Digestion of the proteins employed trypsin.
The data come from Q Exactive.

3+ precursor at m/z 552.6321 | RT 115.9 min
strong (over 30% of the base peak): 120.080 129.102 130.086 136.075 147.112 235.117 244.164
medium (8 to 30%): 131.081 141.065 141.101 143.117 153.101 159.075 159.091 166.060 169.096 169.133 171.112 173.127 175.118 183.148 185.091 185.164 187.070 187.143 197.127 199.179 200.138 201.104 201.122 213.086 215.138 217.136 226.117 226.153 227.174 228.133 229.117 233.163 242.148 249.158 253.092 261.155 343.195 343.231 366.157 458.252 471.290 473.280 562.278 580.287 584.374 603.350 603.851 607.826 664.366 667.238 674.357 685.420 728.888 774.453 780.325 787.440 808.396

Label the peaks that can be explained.
147.11 [y1 +K]; 244.16 [y2 +P]; 343.23 [y3 +V]; 471.29 [y4 +Q]; 584.37 [y5 +I]; 685.42 [y6 +T]; 235.12 [b2 +PH]; 366.16 [b3 +M]; 580.29 [b5 +IT]; 808.40 [b7 +LD]; 129.10 [y1-H2O]; 130.09 [y1-NH3]; 226.15 [y2-H2O]; 562.28 [b5-H2O]; 343.20 [internal TIQ]; 136.08 [imm(Y)]

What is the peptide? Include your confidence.
PHMITLDYTIQVPK (99%)

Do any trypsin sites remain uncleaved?
Missed sites: 0.

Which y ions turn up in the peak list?
y1, y2, y3, y4, y5 and y6.

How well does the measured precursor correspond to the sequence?
The theoretical value, m/z 552.6324, yields a relative error of -0.5 ppm.